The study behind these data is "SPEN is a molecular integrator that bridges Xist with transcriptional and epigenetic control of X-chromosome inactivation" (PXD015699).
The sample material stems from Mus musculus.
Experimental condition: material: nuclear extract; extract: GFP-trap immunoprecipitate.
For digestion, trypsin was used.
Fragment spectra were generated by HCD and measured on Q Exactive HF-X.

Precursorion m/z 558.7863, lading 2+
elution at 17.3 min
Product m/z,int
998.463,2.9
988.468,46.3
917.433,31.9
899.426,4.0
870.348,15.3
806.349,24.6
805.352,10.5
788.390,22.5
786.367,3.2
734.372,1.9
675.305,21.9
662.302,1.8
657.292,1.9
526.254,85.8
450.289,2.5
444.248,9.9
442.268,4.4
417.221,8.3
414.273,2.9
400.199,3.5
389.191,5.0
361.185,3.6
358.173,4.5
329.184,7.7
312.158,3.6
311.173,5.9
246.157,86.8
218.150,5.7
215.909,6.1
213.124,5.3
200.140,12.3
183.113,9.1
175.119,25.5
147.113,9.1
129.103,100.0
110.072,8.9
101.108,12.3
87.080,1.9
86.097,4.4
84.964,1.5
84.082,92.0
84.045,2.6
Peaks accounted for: y1 +R at 175.119; y3 +NQ at 417.221; y5 +EE at 675.305; y6 +L at 788.390; y7 +E at 917.433; y8 +A at 988.468; b2 +KA at 200.140; b3 +E at 329.184; b4 +L at 442.268; y3-NH3 at 400.199; y5-H2O at 657.292; y7-H2O at 899.426; b2-NH3 at 183.113; b3-H2O at 311.173; b3-NH3 at 312.158; b4-NH3²⁺ at 213.124; a1 at 101.108; a4 at 414.273; imm. E-H2O at 84.045; imm. K-NH3 at 84.082; imm. L/I at 86.097
Peptide candidates:
1. KAELEENQR (0.99)
Mods: none | Error: +0.8 ppm | Explained intensity: 46% | Organism: Mus musculus | Precursor neutral mass: 1115.558 Da